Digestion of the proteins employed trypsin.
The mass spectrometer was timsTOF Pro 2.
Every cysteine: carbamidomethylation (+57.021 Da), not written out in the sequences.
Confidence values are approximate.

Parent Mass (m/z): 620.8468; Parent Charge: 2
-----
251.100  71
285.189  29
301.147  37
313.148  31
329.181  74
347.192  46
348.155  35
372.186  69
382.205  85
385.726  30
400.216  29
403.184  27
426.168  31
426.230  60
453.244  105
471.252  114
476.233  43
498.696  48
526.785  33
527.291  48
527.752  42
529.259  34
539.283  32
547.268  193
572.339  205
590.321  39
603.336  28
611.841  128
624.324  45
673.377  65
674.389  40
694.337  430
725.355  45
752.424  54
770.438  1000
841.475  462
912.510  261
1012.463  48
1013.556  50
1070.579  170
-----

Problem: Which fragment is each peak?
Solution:
  301.147 internal GTAA
  313.148 internal PSQ
  329.181 b4
  382.205 b5-18
  385.726 y7(2+)
  400.216 b5
  426.230 internal PSQL
  453.244 b6-18
  471.252 b6
  526.785 y11-18(2+)
  572.339 y5
  611.841 precursor-18(2+)
  752.424 y7-18
  770.438 y7
  841.475 y8
  912.510 y9
  1013.556 y10
  1070.579 y11

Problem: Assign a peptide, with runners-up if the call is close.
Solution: AVGTAAPTPSQLK 0.99

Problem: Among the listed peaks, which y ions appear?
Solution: y5, y7, y8, y9, y10 and y11.

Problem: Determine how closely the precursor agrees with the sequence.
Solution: From the calculated m/z, 620.8484, an error of -2.6 ppm follows.

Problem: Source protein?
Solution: Major tail protein (19, Q9B0A2), residues 20 to 32.

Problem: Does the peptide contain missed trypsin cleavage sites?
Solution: Zero missed sites.